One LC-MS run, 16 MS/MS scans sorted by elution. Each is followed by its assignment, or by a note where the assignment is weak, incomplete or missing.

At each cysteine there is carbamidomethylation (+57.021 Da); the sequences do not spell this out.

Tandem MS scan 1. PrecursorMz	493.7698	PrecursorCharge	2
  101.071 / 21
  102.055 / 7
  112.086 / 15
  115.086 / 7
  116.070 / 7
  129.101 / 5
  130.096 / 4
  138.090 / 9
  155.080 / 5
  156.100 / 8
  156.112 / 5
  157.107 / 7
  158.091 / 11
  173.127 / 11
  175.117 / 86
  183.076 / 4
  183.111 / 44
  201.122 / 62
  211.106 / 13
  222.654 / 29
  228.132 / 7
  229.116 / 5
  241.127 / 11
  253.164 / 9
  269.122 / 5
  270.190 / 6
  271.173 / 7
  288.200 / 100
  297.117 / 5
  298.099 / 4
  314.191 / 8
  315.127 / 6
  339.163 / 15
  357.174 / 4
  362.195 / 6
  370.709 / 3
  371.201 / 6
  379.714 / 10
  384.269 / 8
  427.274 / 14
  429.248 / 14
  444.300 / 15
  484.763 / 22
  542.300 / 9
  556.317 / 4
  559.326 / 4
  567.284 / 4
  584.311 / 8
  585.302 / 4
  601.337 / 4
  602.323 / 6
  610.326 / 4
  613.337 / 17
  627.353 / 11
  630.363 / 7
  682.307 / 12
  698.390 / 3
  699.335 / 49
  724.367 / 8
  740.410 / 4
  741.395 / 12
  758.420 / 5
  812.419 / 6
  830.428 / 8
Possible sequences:
  EVQADIRR - fairly high, 90%
Formula: C40H71N15O14
Mass error: -5.5 ppm
Matched intensity: 50%
Cleavages seen: 6 of 7
Measured neutral mass: 985.525 Da
Stretches of unproven order: I6-R7
Peak annotations:
y1: 175.117
y3: 444.300
y4: 559.326
y5: 630.363
y6: 758.420
y6²⁺: 379.714
y7²⁺: 429.248
b2: 229.116
b3: 357.174
b7: 812.419
y1-H2O: 157.107
y1-NH3: 158.091
y2-NH3: 314.191
y3-NH3: 427.274
y4-NH3: 542.300
y5-NH3: 613.337
y6-H2O: 740.410
y6-NH3: 741.395
y6-H2O²⁺: 370.709
y6-NH3²⁺: 371.201
b2-H2O: 211.106
b3-H2O: 339.163
a1: 102.055
a2: 201.122
precursor-H2O²⁺: 484.763
int(VQ): 228.132
int(IR): 270.190
int(QAD): 315.127
imm. Q: 101.071
imm. R-NH3: 112.086

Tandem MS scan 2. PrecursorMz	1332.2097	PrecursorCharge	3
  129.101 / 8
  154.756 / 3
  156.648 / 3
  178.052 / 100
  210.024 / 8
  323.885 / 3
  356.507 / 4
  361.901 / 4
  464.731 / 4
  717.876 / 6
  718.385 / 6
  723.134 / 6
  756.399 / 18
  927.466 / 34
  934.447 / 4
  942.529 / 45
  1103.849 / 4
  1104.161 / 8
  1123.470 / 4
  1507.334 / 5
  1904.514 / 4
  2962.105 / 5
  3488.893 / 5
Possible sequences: not identified
Measured neutral mass: 3993.607 Da

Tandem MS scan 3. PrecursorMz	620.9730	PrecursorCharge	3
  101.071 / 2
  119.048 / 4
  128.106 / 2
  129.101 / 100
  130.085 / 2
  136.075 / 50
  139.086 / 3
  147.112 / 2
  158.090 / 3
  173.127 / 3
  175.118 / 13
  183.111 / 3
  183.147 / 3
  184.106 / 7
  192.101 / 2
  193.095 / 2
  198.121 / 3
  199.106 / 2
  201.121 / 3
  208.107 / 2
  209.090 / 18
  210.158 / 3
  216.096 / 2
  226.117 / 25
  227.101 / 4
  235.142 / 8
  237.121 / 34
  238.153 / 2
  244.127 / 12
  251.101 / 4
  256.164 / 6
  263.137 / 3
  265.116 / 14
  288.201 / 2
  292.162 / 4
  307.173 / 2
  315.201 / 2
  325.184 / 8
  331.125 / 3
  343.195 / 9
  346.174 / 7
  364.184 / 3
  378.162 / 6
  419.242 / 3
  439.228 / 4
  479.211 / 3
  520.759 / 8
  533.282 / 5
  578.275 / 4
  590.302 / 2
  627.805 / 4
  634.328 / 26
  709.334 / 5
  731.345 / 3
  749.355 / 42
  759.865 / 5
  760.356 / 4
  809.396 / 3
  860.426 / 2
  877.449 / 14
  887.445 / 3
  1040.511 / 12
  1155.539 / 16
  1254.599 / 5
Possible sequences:
  DKVTYVDYKDTNMLR - high, 99%
Formula: C81H129N21O27S
Mass error: -6.2 ppm
Matched intensity: 68%
Cleavages seen: 13 of 14
Species: Streptomyces coelicolor
Measured neutral mass: 1859.897 Da
Stretches of unproven order: D1-K2
Peak annotations:
y1: 175.118
y2: 288.201
y3: 419.242
y4: 533.282
y5: 634.328
y6: 749.355
y7: 877.449
y7²⁺: 439.228
y8: 1040.511
y8²⁺: 520.759
y9: 1155.539
y9²⁺: 578.275
y10: 1254.599
y10²⁺: 627.805
y11²⁺: 709.334
y12²⁺: 759.865
y13²⁺: 809.396
b2: 244.127
b3: 343.195
y1-NH3: 158.090
y6-H2O: 731.345
y7-NH3: 860.426
b2-H2O: 226.117
b2-NH3: 227.101
b3-H2O: 325.184
a3: 315.201
int(VT-CO): 173.127
int(VT-H2O): 183.111
int(VT): 201.121
int(TN): 216.096
int(YV-CO): 235.142
int(TY-CO): 237.121
int(YV): 263.137
int(TY): 265.116
int(YK): 292.162
int(DTN): 331.125
int(VTY-H2O): 346.174
int(VTY): 364.184
int(YVD): 378.162
int(TYVD): 479.211
imm. Y: 136.075

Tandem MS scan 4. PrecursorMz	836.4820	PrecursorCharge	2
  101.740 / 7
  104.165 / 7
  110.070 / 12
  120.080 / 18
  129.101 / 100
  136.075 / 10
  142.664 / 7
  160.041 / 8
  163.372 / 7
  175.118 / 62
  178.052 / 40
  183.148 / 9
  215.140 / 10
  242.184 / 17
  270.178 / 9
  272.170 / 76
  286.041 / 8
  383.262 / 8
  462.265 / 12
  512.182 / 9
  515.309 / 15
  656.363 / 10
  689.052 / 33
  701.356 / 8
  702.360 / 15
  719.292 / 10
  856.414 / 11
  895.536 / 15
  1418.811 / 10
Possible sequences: unknown
Measured neutral mass: 1670.949 Da

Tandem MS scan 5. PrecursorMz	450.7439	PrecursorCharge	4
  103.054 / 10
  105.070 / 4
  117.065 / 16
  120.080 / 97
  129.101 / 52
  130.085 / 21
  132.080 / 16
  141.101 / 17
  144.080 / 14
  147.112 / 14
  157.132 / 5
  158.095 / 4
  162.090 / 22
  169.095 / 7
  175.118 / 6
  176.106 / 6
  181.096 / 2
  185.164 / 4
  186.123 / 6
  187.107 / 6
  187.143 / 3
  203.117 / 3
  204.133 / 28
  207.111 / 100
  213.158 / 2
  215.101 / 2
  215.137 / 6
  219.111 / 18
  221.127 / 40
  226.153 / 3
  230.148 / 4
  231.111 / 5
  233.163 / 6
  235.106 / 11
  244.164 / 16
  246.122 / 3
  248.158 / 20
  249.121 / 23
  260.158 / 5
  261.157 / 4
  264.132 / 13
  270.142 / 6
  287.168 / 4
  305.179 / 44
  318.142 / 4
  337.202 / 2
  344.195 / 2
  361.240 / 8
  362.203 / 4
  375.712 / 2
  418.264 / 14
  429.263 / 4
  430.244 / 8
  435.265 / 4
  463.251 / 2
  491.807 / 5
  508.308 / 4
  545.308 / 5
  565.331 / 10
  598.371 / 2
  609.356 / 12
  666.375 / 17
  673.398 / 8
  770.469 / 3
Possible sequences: unidentified
Measured neutral mass: 1798.946 Da

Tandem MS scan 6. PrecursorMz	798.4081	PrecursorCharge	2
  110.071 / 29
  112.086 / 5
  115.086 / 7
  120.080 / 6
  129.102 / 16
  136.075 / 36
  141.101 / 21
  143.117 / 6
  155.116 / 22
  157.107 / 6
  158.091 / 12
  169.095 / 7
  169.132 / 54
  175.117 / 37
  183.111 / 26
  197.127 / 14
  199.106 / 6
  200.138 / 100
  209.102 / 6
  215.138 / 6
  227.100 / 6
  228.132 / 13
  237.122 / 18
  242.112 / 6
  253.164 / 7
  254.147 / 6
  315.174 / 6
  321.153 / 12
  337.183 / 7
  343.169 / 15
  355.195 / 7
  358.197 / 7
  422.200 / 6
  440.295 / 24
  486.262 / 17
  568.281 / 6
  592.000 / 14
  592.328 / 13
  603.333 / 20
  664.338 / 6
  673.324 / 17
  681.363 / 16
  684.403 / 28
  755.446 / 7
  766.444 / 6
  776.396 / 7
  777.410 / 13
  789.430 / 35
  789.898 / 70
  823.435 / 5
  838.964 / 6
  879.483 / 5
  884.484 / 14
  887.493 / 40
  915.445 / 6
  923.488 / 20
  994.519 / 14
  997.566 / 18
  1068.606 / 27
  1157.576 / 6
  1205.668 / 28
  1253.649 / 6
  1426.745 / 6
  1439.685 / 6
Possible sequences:
  RGEGPALIEAYTYR - high, 99%
Formula: C71H110N20O22
Mass error: -5.5 ppm
Matched intensity: 31%
Cleavages seen: 8 of 13
Species: Streptomyces coelicolor
Measured neutral mass: 1594.802 Da
Stretches of unproven order: G2-E3, G4-A6, I8-E9, T12-Y13
Peak annotations:
y1: 175.117
y5: 673.324
y7: 915.445
y11: 1253.649
y13: 1439.685
b3: 343.169
b6: 568.281
b7: 681.363
b9: 923.488
b10: 994.519
b11: 1157.576
y1-H2O: 157.107
y1-NH3: 158.091
y2-NH3: 321.153
y3-NH3: 422.200
b7-NH3: 664.338
b8-NH3: 777.410
a3: 315.174
precursor-NH3²⁺: 789.898
imm. R-NH3: 112.086
imm. Y: 136.075

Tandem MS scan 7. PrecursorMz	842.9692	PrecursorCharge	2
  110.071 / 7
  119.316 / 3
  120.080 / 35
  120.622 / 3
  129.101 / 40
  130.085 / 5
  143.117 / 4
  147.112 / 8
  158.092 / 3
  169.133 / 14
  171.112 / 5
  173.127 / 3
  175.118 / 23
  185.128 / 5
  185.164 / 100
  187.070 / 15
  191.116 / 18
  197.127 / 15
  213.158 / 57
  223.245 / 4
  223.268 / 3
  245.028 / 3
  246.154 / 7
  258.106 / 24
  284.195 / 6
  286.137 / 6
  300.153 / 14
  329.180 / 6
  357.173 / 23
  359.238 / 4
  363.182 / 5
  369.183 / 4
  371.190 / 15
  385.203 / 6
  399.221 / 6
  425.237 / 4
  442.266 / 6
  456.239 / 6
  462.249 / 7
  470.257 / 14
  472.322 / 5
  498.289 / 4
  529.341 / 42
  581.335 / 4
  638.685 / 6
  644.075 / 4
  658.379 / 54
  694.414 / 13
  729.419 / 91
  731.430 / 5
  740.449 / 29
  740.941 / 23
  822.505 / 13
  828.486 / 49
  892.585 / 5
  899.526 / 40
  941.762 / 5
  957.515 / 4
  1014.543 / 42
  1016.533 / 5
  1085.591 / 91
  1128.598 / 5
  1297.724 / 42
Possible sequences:
  LARSEGVGSVAIGELAR - low, 45%
Measured neutral mass: 1683.924 Da
Peak annotations:
y1: 175.118
y2: 246.154
y3: 359.238
y6: 658.379
y7: 729.419
y8: 828.486
b2: 185.128
y1-NH3: 158.092
int(VAI): 284.195
int(EGV): 286.137
int(IGE): 300.153
int(AIGE): 371.190

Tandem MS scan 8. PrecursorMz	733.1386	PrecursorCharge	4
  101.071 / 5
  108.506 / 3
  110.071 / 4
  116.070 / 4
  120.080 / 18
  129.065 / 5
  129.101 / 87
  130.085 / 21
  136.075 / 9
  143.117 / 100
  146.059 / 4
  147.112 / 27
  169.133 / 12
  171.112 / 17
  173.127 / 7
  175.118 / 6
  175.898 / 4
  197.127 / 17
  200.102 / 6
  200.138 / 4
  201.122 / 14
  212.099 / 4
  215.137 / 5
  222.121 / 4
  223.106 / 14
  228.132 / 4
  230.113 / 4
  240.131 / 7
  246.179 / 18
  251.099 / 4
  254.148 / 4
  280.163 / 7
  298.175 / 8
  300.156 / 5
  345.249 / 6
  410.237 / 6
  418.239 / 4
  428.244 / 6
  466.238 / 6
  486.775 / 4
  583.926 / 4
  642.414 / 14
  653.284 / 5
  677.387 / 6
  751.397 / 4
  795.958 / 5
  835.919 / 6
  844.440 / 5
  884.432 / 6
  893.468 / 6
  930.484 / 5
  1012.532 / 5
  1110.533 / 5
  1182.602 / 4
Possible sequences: unidentified
Measured neutral mass: 2928.525 Da

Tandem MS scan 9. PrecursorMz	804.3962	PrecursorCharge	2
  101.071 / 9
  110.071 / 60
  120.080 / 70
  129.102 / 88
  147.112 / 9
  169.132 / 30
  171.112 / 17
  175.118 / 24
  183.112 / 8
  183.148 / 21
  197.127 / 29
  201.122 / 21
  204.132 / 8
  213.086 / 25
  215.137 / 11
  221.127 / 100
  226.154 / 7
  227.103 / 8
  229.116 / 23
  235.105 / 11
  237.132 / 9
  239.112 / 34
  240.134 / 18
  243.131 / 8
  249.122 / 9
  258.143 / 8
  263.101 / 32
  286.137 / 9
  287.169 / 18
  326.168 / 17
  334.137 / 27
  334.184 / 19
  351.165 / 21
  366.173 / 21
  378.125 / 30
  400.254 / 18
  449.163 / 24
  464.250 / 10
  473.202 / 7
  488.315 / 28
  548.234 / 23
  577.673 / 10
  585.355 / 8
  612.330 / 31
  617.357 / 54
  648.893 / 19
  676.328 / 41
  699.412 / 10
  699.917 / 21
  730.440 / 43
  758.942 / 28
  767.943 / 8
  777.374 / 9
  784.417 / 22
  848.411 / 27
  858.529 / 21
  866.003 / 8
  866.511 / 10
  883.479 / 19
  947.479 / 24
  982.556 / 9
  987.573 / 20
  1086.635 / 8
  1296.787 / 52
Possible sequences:
  LDFDAVVATPDLM[Oxidation]GK - high, 99%
Formula: C71H114N16O24S
Mass error: -8.3 ppm
Matched intensity: 39%
Cleavages seen: 9 of 14
Species: Streptomyces coelicolor
Measured neutral mass: 1606.778 Da
Stretches of unproven order: L1-D2, F3-V6, P10-D11
Peak annotations:
y1: 147.112
y2: 204.132
y3: 351.165
y4: 464.250
y6: 676.328
y7: 777.374
y8: 848.411
y9: 947.479
b2: 229.116
y1-H2O: 129.102
y3-CH4SO: 287.169
y3-NH3: 334.137
y4-CH4SO: 400.254
y6-CH4SO: 612.330
y8-CH4SO: 784.417
y9-CH4SO: 883.479
b4-H2O: 473.202
a2: 201.122
int(DAV): 286.137
int(PDL): 326.168
int(DFD): 378.125
int(DFDA): 449.163
imm. F: 120.080

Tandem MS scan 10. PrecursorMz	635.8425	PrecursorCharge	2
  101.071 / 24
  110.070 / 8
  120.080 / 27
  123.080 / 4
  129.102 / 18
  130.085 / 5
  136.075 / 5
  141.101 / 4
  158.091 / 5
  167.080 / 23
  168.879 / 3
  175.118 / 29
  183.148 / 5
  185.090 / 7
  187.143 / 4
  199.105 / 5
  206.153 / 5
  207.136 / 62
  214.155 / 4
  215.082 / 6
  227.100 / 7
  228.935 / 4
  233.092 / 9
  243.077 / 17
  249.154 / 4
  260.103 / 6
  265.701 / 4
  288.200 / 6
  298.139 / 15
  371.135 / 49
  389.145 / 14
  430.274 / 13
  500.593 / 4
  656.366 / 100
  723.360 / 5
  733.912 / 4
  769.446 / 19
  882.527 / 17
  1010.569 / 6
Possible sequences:
  EMQLIPEALAR - fairly high, 95%
Formula: C55H95N15O17S
Mass error: -3.7 ppm
Matched intensity: 59%
Cleavages seen: 5 of 10
Species: Streptomyces coelicolor
Measured neutral mass: 1269.670 Da
Stretches of unproven order: E1-Q3, P6-E7, A8-A10
Peak annotations:
y1: 175.118
y4: 430.274
y6: 656.366
y7: 769.446
y8: 882.527
b3: 389.145
y1-NH3: 158.091
b2-H2O: 243.077
b3-H2O: 371.135
a2: 233.092
int(PE-CO): 199.105
int(PE): 227.100
int(MQ): 260.103
int(PEA): 298.139
imm. Q: 101.071

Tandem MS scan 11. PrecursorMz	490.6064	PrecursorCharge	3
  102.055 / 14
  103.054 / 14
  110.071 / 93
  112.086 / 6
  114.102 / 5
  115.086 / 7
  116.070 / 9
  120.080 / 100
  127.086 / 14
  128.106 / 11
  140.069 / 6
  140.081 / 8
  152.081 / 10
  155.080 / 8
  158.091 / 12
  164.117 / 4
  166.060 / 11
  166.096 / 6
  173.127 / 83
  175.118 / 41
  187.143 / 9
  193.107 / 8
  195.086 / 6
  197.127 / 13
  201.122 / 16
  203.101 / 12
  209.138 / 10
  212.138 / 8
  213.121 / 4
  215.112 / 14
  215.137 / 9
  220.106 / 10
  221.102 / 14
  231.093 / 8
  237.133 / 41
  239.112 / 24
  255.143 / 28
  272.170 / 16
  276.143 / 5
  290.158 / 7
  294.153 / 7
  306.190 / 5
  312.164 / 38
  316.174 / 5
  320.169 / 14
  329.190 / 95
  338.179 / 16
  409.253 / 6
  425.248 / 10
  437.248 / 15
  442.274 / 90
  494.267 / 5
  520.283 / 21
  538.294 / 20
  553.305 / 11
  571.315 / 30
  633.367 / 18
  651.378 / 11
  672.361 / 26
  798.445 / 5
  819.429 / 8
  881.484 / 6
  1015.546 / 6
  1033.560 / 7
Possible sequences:
  SIVHTLFTEIGPR - fairly high, 95%
Formula: C67H108N18O19
Mass error: -4.4 ppm
Matched intensity: 84%
Cleavages seen: 10 of 12
Species: Streptomyces coelicolor
Measured neutral mass: 1468.797 Da
Stretches of unproven order: S1-I2, V3-H4
Peak annotations:
y1: 175.118
y2: 272.170
y3: 329.190
y4: 442.274
y5: 571.315
y6: 672.361
y7: 819.429
y9: 1033.560
b2: 201.122
b4: 437.248
b5: 538.294
b6: 651.378
b7: 798.445
y1-NH3: 158.091
y2-NH3: 255.143
y3-NH3: 312.164
y4-NH3: 425.248
y5-H2O: 553.305
y9-H2O: 1015.546
b5-H2O: 520.283
b6-H2O: 633.367
b8-H2O: 881.484
a2: 173.127
a4: 409.253
int(GP-CO): 127.086
int(GP): 155.080
int(TL-CO): 187.143
int(TL-H2O): 197.127
int(VH-CO): 209.138
int(TL): 215.137
int(HT-H2O): 221.102
int(VH): 237.133
int(HT): 239.112
int(VHT-H2O): 320.169
int(VHT): 338.179
imm. E: 102.055
imm. H: 110.071
imm. R-NH3: 112.086
imm. F: 120.080

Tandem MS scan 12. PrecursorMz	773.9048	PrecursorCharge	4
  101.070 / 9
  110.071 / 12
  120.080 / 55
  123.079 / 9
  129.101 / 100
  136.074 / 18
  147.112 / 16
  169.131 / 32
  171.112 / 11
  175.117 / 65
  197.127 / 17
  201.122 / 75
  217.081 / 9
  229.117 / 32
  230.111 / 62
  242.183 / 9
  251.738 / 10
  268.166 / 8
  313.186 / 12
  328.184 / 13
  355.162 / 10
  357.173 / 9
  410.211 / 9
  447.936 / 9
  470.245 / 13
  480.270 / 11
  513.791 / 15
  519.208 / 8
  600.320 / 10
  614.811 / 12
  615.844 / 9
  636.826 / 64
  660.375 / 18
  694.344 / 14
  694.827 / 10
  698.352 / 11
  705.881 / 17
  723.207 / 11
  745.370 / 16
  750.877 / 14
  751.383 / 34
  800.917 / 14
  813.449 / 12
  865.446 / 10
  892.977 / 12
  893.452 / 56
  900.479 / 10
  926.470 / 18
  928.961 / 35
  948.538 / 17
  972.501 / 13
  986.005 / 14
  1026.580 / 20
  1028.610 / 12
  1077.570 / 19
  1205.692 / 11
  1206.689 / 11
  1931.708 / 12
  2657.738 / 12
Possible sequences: not identified
Measured neutral mass: 3091.590 Da

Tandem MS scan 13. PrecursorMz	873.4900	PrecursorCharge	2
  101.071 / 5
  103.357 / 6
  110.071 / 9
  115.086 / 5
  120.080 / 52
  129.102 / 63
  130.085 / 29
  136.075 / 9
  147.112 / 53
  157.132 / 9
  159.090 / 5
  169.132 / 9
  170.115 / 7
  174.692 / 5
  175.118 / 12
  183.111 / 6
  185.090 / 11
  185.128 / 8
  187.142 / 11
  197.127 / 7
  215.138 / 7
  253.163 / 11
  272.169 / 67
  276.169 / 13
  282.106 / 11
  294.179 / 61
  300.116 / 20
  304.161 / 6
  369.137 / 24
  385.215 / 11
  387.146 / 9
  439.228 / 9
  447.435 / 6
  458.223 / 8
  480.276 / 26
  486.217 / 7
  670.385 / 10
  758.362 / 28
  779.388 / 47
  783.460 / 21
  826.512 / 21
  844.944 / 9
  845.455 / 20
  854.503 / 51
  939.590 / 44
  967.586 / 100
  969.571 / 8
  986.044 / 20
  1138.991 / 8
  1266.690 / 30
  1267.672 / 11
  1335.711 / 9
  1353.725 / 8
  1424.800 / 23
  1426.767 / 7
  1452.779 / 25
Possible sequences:
  LRDAITLALPSDSVFK - high, 99%
Formula: C79H132N20O24
Mass error: -3.9 ppm
Matched intensity: 73%
Cleavages seen: 9 of 15
Species: Streptomyces coelicolor
Measured neutral mass: 1744.965 Da
Stretches of unproven order: L1-D3, A4-T6, P10-D12
Peak annotations:
y1: 147.112
y2: 294.179
y4: 480.276
y7: 779.388
b3: 385.215
b6: 670.385
b7: 783.460
b8: 854.503
b9: 967.586
b12: 1266.690
b13: 1353.725
b14: 1452.779
y1-H2O: 129.102
y1-NH3: 130.085
y2-H2O: 276.169
b2-NH3: 253.163
b4-NH3: 439.228
b13-H2O: 1335.711
a8: 826.512
a9: 939.590
a14: 1424.800
int(AI-CO): 157.132
int(PS): 185.090
int(AI): 185.128
int(IT-CO): 187.142
int(IT-H2O): 197.127
int(IT): 215.138
int(PSD-H2O): 282.106
int(PSD): 300.116
int(PSDS): 387.146
int(PSDSV): 486.217
imm. F: 120.080

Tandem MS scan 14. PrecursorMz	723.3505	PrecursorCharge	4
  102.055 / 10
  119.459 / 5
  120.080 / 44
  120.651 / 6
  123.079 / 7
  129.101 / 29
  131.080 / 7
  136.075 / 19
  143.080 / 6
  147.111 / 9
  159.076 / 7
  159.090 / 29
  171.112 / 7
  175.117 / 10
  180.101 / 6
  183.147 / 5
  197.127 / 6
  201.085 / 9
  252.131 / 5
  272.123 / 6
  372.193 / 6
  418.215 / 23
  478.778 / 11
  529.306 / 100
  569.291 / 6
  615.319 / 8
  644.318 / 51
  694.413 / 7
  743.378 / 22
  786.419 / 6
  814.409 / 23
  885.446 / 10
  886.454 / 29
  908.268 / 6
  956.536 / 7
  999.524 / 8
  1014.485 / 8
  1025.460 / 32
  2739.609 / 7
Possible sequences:
  RFNPEVAAEATWEDFQLEIDPKER - fairly high, 90%
Formula: C129H192N34O42
Mass error: -7.1 ppm
Matched intensity: 68%
Cleavages seen: 10 of 23
Species: Streptomyces coelicolor
Measured neutral mass: 2889.373 Da
Stretches of unproven order: R1-N3, P4-E5, A10-Q16, E18-D20, P21-E23
Peak annotations:
y1: 175.117
y4: 529.306
y7: 886.454
y8: 999.524
b3: 418.215
b5: 644.318
b6: 743.378
b6²⁺: 372.193
b7: 814.409
b8: 885.446
b9: 1014.485
a7: 786.419
int(AA): 143.080
int(VA): 171.112
int(AE): 201.085
int(AAE): 272.123
imm. E: 102.055
imm. F: 120.080
imm. W: 159.090

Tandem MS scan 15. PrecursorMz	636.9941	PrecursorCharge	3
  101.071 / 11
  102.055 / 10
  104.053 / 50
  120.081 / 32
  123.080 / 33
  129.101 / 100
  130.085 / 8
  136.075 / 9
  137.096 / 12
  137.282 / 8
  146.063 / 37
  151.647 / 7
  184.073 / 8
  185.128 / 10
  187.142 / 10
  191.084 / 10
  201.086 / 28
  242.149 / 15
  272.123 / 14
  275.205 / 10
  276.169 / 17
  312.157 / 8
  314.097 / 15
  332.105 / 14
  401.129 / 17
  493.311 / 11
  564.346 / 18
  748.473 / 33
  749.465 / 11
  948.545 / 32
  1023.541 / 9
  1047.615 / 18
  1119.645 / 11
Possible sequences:
  MSDDTLQAVAEAIAAFKK - fairly high, 90%
Formula: C83H137N21O28S
Mass error: -3.0 ppm
Matched intensity: 63%
Cleavages seen: 6 of 17
Species: Streptomyces coelicolor
Measured neutral mass: 1907.960 Da
Stretches of unproven order: M1-A8, A10-E11, A12-I13, A15-F16
Peak annotations:
y2: 275.205
y4: 493.311
y5: 564.346
y7: 748.473
y9: 948.545
y10: 1047.615
y1-H2O: 129.101
y1-NH3: 130.085
a2: 191.084
int(AVA): 242.149
int(AEA): 272.123
int(DDT-H2O): 314.097
int(DDT): 332.105
imm. Q: 101.071
imm. E: 102.055
imm. M: 104.053
imm. F: 120.081

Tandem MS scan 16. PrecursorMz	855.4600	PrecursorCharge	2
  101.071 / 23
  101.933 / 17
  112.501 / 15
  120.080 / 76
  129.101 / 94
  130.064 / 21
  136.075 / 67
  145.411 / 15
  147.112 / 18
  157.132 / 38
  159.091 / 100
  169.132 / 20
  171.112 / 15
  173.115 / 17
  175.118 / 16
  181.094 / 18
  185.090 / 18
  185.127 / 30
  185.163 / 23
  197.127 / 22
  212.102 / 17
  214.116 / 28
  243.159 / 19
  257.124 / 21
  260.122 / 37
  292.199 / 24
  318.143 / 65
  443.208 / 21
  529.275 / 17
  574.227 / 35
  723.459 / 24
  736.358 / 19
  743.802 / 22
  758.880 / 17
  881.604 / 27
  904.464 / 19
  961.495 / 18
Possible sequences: unknown
Measured neutral mass: 1708.905 Da

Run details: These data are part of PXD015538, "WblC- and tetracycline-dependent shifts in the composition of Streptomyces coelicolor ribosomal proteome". In terms of species, the sample is from Streptomyces coelicolor A3(2). The sample: strain: A3(2); material: 70S ribosome fraction; genotype: wblC deletion mutant; treatment: tetracycline; dose: 0.25 µg/ml; time: 2 h. Digestion protease: trypsin. The mass spectrometer used was Q Exactive, with HCD as the fragmentation method.